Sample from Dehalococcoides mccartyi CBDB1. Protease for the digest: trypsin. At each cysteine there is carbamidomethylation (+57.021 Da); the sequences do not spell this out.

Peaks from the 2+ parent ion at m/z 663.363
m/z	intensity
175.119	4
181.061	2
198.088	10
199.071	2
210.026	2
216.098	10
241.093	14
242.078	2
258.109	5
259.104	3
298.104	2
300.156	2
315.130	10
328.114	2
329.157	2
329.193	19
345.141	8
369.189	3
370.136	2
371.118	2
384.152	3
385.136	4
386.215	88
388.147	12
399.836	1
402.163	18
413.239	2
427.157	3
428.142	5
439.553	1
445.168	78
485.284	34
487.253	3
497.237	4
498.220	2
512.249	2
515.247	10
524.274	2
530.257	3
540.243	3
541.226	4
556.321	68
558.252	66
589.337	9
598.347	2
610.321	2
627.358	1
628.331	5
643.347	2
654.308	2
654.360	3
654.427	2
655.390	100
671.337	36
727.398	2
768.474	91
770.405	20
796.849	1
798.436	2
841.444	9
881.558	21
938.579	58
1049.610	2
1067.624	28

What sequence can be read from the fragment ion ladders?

The uncharged mass of the precursor at m/z 663.363 (2+) is 1324.711 Da.

Here is the y series, read from the C-terminus and starting from water plus a proton (19.018):
y1 175.119: +156.101 = R
y3 329.193: +154.074 = a gap (could be G + P, in either order)
y4 386.215: +57.022 = G
y5 485.284: +99.069 = V
y6 556.321: +71.037 = A
y7 655.390: +99.069 = V
y8 768.474: +113.084 = L/I
y9 881.558: +113.084 = L/I
y10 938.579: +57.021 = G
y11 1067.624: +129.045 = E
The whole peptide (MH+) lies 258.09 above the last y ion, matching possibly E + E

b-ion series, N-terminus onward, starting at 1.007 (a proton):
b2 259.104: +258.097 = possibly E + E
b3 388.147: +129.043 = E
b4 445.168: +57.021 = G
b5 558.252: +113.084 = L/I
b6 671.337: +113.085 = L/I
b7 770.405: +99.068 = V
b8 841.444: +71.039 = A

Sequence with mass gaps: <gap 258.097>EGLLVAVG<gap 154.074>R. L = Leu or Ile.

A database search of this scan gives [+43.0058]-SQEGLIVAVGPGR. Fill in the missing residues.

The gap of 258.097 is [+43.0058]-SQ, calculated 258.096.
The gap of 154.074 is PG, calculated 154.074.
Its calculated mass is 1324.710 Da, and the precursor gives 1324.711.

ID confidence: probable
Peak identities: 655.390 is y7, 768.474 is y8, 386.215 is y4, 445.168 is b4, 556.321 is y6, 558.252 is b5, 938.579 is y10, 671.337 is b6, 485.284 is y5, 1067.624 is y11, 881.558 is y9, 770.405 is b7, 329.193 is y3, 241.093 is b2-H2O, 388.147 is b3, 315.130 is internal-QEG, 589.337 is y12-H2O++, 841.444 is b8, 428.142 is b4-NH3, 258.109 is internal-QE, 175.119 is y1, 541.226 is b5-NH3, 369.189 is y4-NH3, 530.257 is a5, 540.243 is b5-H2O, 427.157 is b4-H2O, 654.360 is prec-H2O++, 259.104 is b2, 413.239 is internal-EGLI, 242.078 is b2-NH3, 654.308 is b6-NH3, 371.118 is b3-NH3, 1049.610 is y11-H2O, 370.136 is b3-H2O, 598.347 is y12++, 300.156 is internal-EGL